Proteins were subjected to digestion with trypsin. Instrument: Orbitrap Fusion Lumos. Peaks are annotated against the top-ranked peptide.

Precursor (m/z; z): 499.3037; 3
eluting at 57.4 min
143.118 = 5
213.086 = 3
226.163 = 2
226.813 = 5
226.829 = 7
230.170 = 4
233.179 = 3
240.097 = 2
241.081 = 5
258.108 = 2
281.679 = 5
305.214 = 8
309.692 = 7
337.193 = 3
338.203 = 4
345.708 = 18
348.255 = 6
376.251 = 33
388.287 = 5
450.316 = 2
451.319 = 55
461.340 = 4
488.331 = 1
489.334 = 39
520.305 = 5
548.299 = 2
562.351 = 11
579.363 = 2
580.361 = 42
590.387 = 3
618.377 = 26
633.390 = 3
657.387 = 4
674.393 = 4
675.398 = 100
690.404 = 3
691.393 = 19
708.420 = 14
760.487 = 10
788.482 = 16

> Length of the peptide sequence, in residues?
8 residues in total.

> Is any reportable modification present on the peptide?
Yes (a TMTpro tag on the N-terminus and a TMTpro tag on K8).

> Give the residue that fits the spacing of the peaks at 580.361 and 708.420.
Gap: 128.059 | Match: glutamine (Q) | Residue mass: 128.059

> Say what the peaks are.
226.163 y1 2+ | 240.097 int(QE-H2O) | 258.108 int(QE) | 281.679 y2-H2O 2+ | 305.214 intact tag | 345.708 y3-H2O 2+ | 348.255 a1 | 376.251 b1 | 451.319 y1 | 461.340 a2 | 489.334 b2 | 562.351 y2-H2O | 580.361 y2 | 590.387 a3 | 618.377 b3 | 657.387 b4-H2O | 675.398 b4 | 690.404 y3-H2O | 691.393 y3-NH3 | 708.420 y3 | 760.487 a5 | 788.482 b5

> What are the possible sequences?
  [TMTpro]-AIEGLQEK[TMTpro] 99%

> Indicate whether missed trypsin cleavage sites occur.
Missed cleavages: none.

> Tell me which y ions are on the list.
y1, y2 and y3.

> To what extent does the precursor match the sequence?
Error -0.7 ppm vs. calculated m/z 499.3040.